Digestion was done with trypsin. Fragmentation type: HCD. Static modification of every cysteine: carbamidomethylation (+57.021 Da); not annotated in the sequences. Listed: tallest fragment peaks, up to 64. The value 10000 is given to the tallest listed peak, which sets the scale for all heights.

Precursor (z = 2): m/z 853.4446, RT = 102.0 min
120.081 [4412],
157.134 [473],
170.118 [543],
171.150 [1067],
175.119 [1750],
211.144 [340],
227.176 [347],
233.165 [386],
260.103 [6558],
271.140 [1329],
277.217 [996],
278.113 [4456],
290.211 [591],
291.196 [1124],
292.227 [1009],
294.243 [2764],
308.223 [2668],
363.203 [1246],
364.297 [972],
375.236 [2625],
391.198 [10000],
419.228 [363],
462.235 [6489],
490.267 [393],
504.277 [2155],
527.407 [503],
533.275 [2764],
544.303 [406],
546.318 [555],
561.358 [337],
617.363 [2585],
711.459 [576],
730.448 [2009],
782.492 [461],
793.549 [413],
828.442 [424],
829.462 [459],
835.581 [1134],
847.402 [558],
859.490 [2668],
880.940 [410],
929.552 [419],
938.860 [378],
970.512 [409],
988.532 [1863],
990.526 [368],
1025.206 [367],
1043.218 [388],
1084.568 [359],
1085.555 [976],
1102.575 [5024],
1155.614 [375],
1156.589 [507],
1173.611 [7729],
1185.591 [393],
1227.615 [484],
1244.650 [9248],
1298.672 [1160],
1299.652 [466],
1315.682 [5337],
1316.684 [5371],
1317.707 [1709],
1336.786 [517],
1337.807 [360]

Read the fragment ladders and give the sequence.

With a charge of 2+, the precursor at m/z 853.4446 amounts to 1704.875 Da as a neutral molecule.

From a start of water plus a proton (19.018), the y ions read from the C-terminal end:
y1 175.119: +156.101 = R
y3 375.236: +200.117 = a gap, perhaps L/I + S, or T + V
y4 504.277: +129.041 = E
y5 617.363: +113.086 = L/I
y6 730.448: +113.085 = L/I
y7 859.490: +129.042 = E
y8 988.532: +129.042 = E
y9 1102.575: +114.043 = N
y10 1173.611: +71.036 = A
y11 1244.650: +71.039 = A
y12 1315.682: +71.032 = A
Intact peptide (MH+) less the final y ion: 390.20 = an unresolved gap

Reading the b ions from the N-terminus, with a proton (1.007) as the start:
b2 278.113: +277.106 = a gap, perhaps N + Y
b3 391.198: +113.085 = L/I
b4 462.235: +71.037 = A
b5 533.275: +71.040 = A
b? 847.402: +314.127 = a gap, perhaps Q + W

Putting the steps together: (277.106 Da)LAAANEELLE(200.117 Da)R. This is not a full sequence. L = Leu or Ile.

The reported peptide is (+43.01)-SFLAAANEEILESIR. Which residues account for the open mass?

- (+43.01)-SF: calculated 277.106, observed 277.106
- SI: calculated 200.116, observed 200.117
The whole peptide comes to 1704.868 Da, against 1704.875 measured.

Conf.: confident, 99%
Peaks accounted for: b3 at 391.20 | y11 at 1244.65 | y10 at 1173.61 | b2-H2O at 260.10 | b4 at 462.24 | y12 isotope at 1316.68 | y12 at 1315.68 | y9 at 1102.58 | b2 at 278.11 | F immonium at 120.08 | b5 at 533.28 | y7 at 859.49 | y3 at 375.24 | y5 at 617.36 | y4 at 504.28 | y6 at 730.45 | y8 at 988.53 | y1 at 175.12 | a3 at 363.20 | y9-NH3 at 1085.56 | b8 at 847.40 | y10-NH3 at 1156.59 | y11-NH3 at 1227.62 | y9-H2O at 1084.57 | IL internal at 227.18